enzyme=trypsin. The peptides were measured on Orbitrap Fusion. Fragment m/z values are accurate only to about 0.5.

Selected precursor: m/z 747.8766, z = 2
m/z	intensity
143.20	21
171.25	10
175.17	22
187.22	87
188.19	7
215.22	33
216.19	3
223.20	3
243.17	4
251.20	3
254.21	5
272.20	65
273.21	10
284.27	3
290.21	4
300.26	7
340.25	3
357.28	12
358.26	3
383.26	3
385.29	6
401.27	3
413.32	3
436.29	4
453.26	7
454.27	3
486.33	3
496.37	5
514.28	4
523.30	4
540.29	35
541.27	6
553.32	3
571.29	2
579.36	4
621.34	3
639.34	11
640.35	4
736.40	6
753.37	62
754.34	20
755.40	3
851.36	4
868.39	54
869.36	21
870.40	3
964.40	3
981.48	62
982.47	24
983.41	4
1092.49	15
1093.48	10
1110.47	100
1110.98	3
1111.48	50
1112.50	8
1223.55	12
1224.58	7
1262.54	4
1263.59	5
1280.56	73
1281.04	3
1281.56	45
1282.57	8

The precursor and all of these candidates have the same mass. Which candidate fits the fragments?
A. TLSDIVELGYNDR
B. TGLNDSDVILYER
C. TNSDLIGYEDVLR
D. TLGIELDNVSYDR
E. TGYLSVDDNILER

It is D, TLGIELDNVSYDR. Matched b and y ions stand at 5 for A, 4 for B, 5 for C, 15 for D and 4 for E.

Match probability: 99%
Assigned peaks:
1110.47 → y9+
187.22 → a2+
1280.56 → y11+
272.20 → b3+
753.37 → y6+
981.48 → y8+
868.39 → y7+
540.29 → y4+
215.22 → b2+
982.47 → y8+ 13C
175.17 → y1+
869.36 → y7+ 13C
754.34 → y6+ 13C
1092.49 → y9-H2O+
357.28 → a4+
1223.55 → y10+
639.34 → y5+
453.26 → y3+
1224.58 → y10+ 13C
541.27 → y4+ 13C
736.40 → y6-NH3+
385.29 → b4+
254.21 → b3-H2O+
1263.59 → y11-NH3+
496.37 → b5-H2O+
640.35 → y5+ 13C
523.30 → y4-NH3+
851.36 → y7-NH3+
1262.54 → y11-H2O+
290.21 → y2+
436.29 → y3-NH3+
514.28 → b5+
454.27 → y3+ 13C
486.33 → a5+
621.34 → y5-H2O+
964.40 → y8-NH3+